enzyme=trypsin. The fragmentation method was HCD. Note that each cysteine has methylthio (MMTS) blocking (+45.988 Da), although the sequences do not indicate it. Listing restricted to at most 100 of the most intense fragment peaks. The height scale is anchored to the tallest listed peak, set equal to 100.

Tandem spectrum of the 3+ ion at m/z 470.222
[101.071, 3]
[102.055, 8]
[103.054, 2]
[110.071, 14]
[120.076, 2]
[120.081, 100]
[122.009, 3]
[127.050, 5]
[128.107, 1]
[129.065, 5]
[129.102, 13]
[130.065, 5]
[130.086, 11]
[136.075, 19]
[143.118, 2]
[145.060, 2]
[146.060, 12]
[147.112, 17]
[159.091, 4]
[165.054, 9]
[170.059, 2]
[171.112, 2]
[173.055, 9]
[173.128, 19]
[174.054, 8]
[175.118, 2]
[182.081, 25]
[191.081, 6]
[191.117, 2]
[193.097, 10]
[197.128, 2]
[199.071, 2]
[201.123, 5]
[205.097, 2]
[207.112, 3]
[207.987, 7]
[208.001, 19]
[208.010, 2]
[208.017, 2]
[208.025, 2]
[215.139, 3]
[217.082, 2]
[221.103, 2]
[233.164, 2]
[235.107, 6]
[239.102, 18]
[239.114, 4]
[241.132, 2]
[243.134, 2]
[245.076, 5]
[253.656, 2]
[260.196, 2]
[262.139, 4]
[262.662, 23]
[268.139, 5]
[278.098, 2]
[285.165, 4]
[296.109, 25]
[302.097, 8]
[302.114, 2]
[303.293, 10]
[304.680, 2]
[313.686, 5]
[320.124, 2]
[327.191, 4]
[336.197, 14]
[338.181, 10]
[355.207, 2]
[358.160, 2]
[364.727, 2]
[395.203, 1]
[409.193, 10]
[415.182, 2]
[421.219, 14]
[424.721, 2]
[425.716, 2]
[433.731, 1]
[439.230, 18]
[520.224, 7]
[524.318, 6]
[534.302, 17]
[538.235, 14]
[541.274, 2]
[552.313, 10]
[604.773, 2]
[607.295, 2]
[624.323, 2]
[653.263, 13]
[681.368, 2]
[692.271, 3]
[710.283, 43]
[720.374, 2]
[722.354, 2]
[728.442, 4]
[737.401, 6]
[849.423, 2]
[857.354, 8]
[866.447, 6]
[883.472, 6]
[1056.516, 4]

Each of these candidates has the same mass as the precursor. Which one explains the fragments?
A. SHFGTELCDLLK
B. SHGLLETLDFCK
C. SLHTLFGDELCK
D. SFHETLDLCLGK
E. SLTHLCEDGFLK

C fits best. How many b and y ions does each candidate match? 2 for A, 3 for B, 12 for C, 2 for D and 7 for E.

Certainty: 99%
Peak assignments:
- 147.112: y1
- 296.109: y2
- 409.193: y3
- 538.235: y4
- 653.263: y5
- 710.283: y6
- 857.354: y7
- 604.773: y10^2+
- 201.123: b2
- 338.181: b3
- 439.230: b4
- 552.313: b5
- 129.102: y1-18
- 130.086: y1-17
- 278.098: y2-18
- 520.224: y4-18
- 692.271: y6-18
- 421.219: b4-18
- 534.302: b5-18
- 681.368: b6-18
- 173.128: a2
- 524.318: a5
- 145.060: int(GD-28)
- 173.055: int(GD)
- 197.128: int(TL-18)
- 205.097: int(FG)
- 215.139: int(TL)
- 217.082: int(DE-28)
- 221.103: int(HT-18)
- 239.114: int(HT)
- 243.134: int(EL)
- 245.076: int(DE)
- 302.097: int(GDE)
- 320.124: int(FGD)
- 358.160: int(DEL)
- 415.182: int(GDEL)
- 102.055: imm E
- 110.071: imm H
- 120.081: imm F